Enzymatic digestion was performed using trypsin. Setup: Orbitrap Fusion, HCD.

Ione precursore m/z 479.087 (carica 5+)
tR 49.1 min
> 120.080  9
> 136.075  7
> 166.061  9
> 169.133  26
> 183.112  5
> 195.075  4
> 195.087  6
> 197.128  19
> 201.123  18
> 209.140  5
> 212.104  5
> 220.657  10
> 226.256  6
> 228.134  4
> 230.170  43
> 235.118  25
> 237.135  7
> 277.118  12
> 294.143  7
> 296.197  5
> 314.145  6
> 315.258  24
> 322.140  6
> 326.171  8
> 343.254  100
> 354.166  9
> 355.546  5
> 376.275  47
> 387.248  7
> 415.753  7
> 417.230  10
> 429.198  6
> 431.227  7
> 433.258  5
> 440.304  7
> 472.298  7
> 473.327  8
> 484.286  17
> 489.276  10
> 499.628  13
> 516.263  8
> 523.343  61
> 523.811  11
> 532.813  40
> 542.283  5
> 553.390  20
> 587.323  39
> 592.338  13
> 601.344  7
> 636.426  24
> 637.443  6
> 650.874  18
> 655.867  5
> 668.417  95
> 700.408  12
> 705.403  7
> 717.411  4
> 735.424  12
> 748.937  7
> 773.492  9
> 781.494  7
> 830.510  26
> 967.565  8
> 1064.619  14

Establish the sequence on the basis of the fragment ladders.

The precursor sits at m/z 479.087 with charge 5+, so the neutral mass is 2390.399 Da.

y ladder, starting at 19.018 for water plus a proton, read from the C-terminus:
y1 376.275: +357.257 = K(+229.16)
y2 523.343: +147.068 = F
y3 636.426: +113.083 = L/I
y4 773.492: +137.066 = H
y5 830.510: +57.018 = G
y6 967.565: +137.055 = H
y7 1064.619: +97.054 = P
How far from the last y ion to MH+? 1326.79 = an open gap

The b ladder begins at 1.007 (a proton) and is read from the N-terminus:
b1 343.254: +342.247 = L/I with the terminal +229.16
b2 440.304: +97.050 = P
b3 553.390: +113.086 = L/I
b4 668.417: +115.027 = D
b5 781.494: +113.077 = L/I

The complement of y 1064.619 lies 546.30 from b 781.494: an open gap

The steps fix [+229.1629]-LPLDL[gap 546.30]PHGHLFK[+229.1629], where a mass stands for residues that they leave open. L stands for leucine or isoleucine, which have the same mass.

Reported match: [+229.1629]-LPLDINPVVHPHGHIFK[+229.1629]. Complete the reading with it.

- NPVVH: calculated 546.291, observed 546.30
The peptide's calculated mass is 2390.399 Da.

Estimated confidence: 99%
Peak annotations: 120.080 = F immonium, 169.133 = internal-PV-CO, 195.087 = internal-HG, 197.128 = internal-PV, 209.140 = internal-VH-CO, 212.104 = internal-NP, 228.134 = internal-IN, 230.170 = whole tag, 235.118 = internal-HP, 237.135 = internal-VH, 296.197 = internal-PVV, 315.258 = a(1), 326.171 = internal-PLD, 343.254 = b(1), 355.546 = y(7)^3, 376.275 = y(1), 387.248 = y(4)^2, 415.753 = y(5)^2, 429.198 = internal-HPHG, 433.258 = internal-PVVH, 440.304 = b(2), 484.286 = y(6)^2, 499.628 = y(11)^3, 523.343 = y(2), 532.813 = y(7)^2, 542.283 = internal-PHGHI, 553.390 = b(3), 601.344 = y(8)^2, 636.426 = y(3), 650.874 = y(9)^2, 668.417 = b(4), 700.408 = y(10)^2, 748.937 = y(11)^2, 773.492 = y(4), 781.494 = b(5), 830.510 = y(5), 967.565 = y(6), 1064.619 = y(7)